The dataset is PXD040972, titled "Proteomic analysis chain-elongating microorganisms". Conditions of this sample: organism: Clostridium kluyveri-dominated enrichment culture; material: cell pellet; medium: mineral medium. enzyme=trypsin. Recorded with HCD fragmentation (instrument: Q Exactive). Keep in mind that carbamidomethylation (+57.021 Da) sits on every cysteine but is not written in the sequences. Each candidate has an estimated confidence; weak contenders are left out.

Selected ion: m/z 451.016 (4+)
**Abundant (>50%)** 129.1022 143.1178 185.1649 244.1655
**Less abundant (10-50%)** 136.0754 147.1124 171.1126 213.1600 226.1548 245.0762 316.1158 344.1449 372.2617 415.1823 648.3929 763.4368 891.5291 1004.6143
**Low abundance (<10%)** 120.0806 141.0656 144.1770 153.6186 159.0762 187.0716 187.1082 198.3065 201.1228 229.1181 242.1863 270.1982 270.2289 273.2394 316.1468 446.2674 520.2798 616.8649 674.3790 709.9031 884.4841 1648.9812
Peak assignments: 147.1124 = y1 +K, 244.1655 = y2 +P, 372.2617 = y3 +K, 763.4368 = y6 +DLY, 891.5291 = y7 +K, 446.2674 = y7^2, 1004.6143 = y8 +L, 616.8649 = y10^2 +EV, 674.3790 = y11^2 +D, 709.9031 = y12^2 +A, 171.1126 = b2 +AV, 129.1022 = y1-18, 226.1548 = y2-18, 143.1178 = a2, 159.0762 = internal AD-28, 185.1649 = internal VL-28, 187.0716 = internal AD, 201.1228 = internal EV-28, 213.1600 = internal VL, 229.1181 = internal EV, 242.1863 = internal LK, 245.0762 = internal DE, 316.1158 = internal ADE, 344.1449 = internal DEV, 415.1823 = internal VADE, 520.2798 = internal KDLY, 136.0754 = imm(Y)
Suggested sequence: AVLVADEVLKDLYKPK - 99%
Elemental formula: C84H141N19O24
Calculated mass: 1800.0397 Da
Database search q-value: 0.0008
Order not fixed by the main ion series: A1-V2, L3-V4, E7-V8, D11-Y13